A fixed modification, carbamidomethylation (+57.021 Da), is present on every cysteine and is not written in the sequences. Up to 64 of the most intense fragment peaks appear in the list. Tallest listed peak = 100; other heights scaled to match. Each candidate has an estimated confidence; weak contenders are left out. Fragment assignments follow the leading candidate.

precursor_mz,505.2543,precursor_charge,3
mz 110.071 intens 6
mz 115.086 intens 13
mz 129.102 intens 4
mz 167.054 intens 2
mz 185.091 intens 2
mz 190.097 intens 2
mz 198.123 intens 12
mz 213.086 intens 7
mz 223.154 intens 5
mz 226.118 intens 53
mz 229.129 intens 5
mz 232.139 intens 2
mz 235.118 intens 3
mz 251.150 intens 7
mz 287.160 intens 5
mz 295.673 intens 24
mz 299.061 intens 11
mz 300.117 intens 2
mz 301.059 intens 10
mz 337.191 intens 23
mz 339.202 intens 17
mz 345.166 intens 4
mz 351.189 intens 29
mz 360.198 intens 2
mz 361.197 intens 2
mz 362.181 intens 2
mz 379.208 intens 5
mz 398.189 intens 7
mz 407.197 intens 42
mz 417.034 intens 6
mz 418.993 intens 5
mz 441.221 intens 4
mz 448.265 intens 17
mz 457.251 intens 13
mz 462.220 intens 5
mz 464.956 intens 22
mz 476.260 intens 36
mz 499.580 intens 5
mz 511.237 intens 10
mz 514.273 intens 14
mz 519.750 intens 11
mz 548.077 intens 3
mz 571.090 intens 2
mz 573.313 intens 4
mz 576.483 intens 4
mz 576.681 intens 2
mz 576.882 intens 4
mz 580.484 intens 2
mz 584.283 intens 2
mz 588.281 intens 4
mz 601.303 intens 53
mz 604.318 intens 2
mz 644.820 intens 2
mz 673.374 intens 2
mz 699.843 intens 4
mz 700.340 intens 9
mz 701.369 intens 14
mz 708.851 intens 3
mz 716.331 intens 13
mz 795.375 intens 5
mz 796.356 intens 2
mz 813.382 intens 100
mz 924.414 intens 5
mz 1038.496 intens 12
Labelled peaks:
mz,ion
232.139,y_2 +GR
360.198,y_3 +Q
457.251,y_4 +P
229.129,y_4 2+
514.273,y_5 +G
601.303,y_6 +S
716.331,y_7 +D
813.382,y_8 +P
407.197,y_8 2+
1038.496,y_10 +PQ
519.750,y_10 2+
588.281,y_11 2+ +H
644.820,y_12 2+ +L
708.851,y_13 2+ +Q
226.118,b_2 +PQ
339.202,b_3 +L
476.260,b_4 +H
573.313,b_5 +P
287.160,b_5 2+
701.369,b_6 +Q
351.189,b_6 2+
584.283,y_6-NH3
795.375,y_8-H2O
796.356,y_8-NH3
398.189,y_8-H2O 2+
924.414,y_9-NH3
462.220,y_9-H2O 2+
511.237,y_10-NH3 2+
699.843,y_13-H2O 2+
700.340,y_13-NH3 2+
198.123,a_2
448.265,a_4
673.374,a_6
499.580,p-NH3 3+
185.091,internal PD-CO
213.086,internal PD
223.154,internal LH-CO
235.118,internal HP
251.150,internal LH
300.117,internal PDS
379.208,internal QLH
110.071,immonium H
Candidate peptides:
1) PQLHPQPDSGPQGR | 99%
Formula: C64H100N22O21
Cleavages seen: 12 of 13
Organism: Homo sapiens
Order not shown by the fragments: G13-R14

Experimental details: Organism of origin: Homo sapiens. Fragmentation technique: HCD.